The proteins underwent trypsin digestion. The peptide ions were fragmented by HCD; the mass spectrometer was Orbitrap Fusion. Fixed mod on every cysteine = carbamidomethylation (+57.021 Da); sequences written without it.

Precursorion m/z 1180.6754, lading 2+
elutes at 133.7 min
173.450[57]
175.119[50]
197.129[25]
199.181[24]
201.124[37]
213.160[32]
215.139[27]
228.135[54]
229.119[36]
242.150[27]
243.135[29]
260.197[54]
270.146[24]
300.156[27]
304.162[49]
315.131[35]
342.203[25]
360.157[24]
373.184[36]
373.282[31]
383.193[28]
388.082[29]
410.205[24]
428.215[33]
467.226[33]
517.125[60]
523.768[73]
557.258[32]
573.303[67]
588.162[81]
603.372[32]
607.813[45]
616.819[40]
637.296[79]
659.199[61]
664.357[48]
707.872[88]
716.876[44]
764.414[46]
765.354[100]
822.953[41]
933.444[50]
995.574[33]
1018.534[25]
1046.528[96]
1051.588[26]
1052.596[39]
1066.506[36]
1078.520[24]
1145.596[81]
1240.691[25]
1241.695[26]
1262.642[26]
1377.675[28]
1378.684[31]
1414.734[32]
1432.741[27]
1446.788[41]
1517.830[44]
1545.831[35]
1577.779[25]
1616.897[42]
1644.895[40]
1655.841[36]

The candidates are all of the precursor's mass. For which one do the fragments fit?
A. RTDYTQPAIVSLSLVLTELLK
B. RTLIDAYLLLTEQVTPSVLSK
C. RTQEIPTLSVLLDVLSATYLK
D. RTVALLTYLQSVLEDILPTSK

Answer: A
Per candidate, the matched b and y ions number 16 for A, 1 for B, 1 for C and 0 for D.

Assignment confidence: 0.99
Fragment ions: 765.354: b(6), 1046.528: b(9), 707.872: b(13)-18^2+, 1145.596: b(10), 637.296: b(5), 573.303: b(10)^2+, 260.197: y(2), 933.444: b(8), 664.357: b(12)-18^2+, 764.414: b(14)-18^2+, 607.813: b(11)-18^2+, 1517.830: a(14), 716.876: b(13)^2+, 1616.897: a(15), 822.953: b(15)^2+, 616.819: b(11)^2+, 1644.895: b(15), 201.124: internal SL, 373.184: b(3), 1545.831: b(14), 213.160: internal IV, 603.372: y(5), 1414.734: b(13)-18, 373.282: y(3), 243.135: internal EL, 215.139: internal LT, 1432.741: b(13), 1018.534: a(9), 197.129: internal LT-18